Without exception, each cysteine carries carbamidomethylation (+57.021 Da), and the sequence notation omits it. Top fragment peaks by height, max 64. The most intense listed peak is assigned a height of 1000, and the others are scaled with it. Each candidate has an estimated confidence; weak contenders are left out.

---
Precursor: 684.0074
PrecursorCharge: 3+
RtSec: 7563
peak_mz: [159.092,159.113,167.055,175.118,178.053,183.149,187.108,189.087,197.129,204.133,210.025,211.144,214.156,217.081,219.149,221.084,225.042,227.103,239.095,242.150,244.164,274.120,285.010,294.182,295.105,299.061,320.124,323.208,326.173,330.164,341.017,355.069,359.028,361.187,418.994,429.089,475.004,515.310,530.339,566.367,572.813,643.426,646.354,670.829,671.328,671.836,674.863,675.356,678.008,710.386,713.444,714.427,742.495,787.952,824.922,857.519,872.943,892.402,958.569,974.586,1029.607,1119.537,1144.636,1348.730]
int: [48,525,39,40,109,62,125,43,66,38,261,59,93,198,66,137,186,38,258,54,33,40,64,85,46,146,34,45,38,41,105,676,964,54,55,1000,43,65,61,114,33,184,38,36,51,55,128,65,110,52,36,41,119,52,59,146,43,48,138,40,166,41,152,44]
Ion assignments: 175.12 (y(1)) | 214.16 (a(2)) | 242.15 (b(2)) | 320.12 (int GFD) | 515.31 (y(9)++) | 530.34 (y(4)) | 572.81 (y(10)++) | 643.43 (y(5)) | 646.35 (y(11)++) | 674.86 (y(12)++) | 678.01 (p-H2O+++) | 710.39 (y(13)++) | 742.50 (y(6)) | 824.92 (y(15)++) | 857.52 (y(7)) | 958.57 (y(8)) | 1029.61 (y(9)) | 1144.64 (y(10)) | 1348.73 (y(12))
Interpretation: QLCDNAGFDATDVLNKLR
Conf.: firm
Calculated mass: 2048.9949 Da | Precursor error: +2.6 ppm | Matched intensity: 21% | Bond coverage: 13 of 17 | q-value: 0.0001 | Neutral mass: 2049.000 Da | Order not shown by the fragments: Q1-L2, D4-N5, N15-L17

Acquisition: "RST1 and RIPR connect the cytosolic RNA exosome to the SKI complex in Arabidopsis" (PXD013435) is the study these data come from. The sample analysed here came from Arabidopsis thaliana. Flower buds lysed in Tris/NaCl/Triton buffer; anti-GFP (or anti-HA control) magnetic microbead IP on MACS columns; on-bead elution, trypsin digestion; nanoLC-MS/MS on EASY-nLC 1000 with Q Exactive Plus. The sample: strain: Col-0; material: flower buds. The proteins had been digested by trypsin.